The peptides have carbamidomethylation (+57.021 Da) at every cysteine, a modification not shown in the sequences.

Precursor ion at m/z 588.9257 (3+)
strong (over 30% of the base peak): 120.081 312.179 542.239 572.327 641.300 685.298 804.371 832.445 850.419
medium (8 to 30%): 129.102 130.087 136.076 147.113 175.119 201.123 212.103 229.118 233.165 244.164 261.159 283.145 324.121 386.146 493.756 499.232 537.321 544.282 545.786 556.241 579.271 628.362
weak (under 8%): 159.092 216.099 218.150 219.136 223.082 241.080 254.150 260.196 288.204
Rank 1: [Formyl]-HGYIGEFEYVDDHR
Probability: 85%
Could also be: none of these (15%)
Molecular formula: C79H105N21O26
Monoisotopic mass: 1763.7540 Da
Mass error: +0.7 ppm
Matched intensity: 40%
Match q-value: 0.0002
Protein match: Uncharacterized protein (CHLRE_05g234637v5, A8JE07)
Organism: Chlamydomonas reinhardtii
Observed mass: 1763.755 Da
Order not fixed by the main ion series: H1-G2, G5-E6, F7-E8
Labelled peaks: 175.119 -> y1; 312.179 -> y2; 542.239 -> y4; 641.300 -> y5; 804.371 -> y6; 223.082 -> b2; 386.146 -> b3; 499.232 -> b4; 685.298 -> b6; 120.081 -> Imm-F; 136.076 -> Imm-Y

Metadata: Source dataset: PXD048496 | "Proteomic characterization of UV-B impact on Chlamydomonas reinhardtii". Organism(s): Chlamydomonas reinhardtii. Sample conditions: material: cells, membrane-enriched pellet; treatment: UV-B; time: 16 h; medium: High Salt Medium. The digest was prepared with trypsin. Instrument used: Q Exactive HF.